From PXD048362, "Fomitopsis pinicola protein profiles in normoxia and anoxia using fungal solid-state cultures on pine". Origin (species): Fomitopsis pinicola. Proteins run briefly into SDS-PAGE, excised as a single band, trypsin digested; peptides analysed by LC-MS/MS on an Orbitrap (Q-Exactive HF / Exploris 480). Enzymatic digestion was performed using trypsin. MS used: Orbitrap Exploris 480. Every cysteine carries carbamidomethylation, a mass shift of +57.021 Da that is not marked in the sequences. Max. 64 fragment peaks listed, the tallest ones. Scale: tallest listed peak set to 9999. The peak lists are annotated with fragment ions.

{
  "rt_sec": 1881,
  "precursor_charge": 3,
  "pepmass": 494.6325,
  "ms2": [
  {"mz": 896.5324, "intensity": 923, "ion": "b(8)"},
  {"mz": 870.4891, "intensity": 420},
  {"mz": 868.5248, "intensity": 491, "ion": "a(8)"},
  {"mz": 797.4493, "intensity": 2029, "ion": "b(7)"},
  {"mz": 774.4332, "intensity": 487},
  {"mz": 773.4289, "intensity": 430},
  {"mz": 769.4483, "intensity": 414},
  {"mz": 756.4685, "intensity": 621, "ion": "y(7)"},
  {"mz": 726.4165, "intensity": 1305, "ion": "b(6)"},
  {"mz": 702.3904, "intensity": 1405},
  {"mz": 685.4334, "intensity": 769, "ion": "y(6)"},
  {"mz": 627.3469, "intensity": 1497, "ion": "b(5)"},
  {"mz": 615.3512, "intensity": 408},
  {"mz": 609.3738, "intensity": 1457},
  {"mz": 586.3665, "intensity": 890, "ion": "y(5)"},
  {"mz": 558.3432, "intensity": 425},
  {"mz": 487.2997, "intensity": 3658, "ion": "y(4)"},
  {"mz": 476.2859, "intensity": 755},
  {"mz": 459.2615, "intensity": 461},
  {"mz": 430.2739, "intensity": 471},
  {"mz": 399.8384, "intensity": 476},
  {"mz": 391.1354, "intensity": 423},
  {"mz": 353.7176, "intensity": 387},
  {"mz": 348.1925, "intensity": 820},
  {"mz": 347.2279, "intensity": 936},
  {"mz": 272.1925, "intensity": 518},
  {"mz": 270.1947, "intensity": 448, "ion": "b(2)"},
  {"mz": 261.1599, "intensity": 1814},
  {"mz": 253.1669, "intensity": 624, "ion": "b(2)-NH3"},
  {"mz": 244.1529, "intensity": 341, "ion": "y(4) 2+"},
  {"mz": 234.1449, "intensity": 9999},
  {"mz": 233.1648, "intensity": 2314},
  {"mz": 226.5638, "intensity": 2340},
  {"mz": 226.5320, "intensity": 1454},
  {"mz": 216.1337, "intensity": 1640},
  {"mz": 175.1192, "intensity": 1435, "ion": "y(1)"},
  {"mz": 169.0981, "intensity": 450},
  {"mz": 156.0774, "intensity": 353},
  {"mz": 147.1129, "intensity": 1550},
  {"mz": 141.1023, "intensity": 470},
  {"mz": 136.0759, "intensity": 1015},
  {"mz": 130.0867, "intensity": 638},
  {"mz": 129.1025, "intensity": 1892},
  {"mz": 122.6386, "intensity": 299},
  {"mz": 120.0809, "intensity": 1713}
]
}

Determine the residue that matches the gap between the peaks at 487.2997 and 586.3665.
The observed gap, 99.0668, agrees with the residue mass of valine (V), 99.0684.

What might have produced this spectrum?
1. RIIDEVAVVPSKR | 99%

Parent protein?
40S ribosomal protein S17 (DAEQUDRAFT_699665, A0A165L032, Daedalea quercina), residues 33 to 45.

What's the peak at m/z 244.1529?
The ion y(4) 2+ gives the peak at m/z 244.1529; it corresponds to the last 4 residues (PSKR), charge 2+.

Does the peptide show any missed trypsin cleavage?
The number of missed sites is 2: after R1 and K12.

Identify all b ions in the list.
b2, b5, b6, b7 and b8.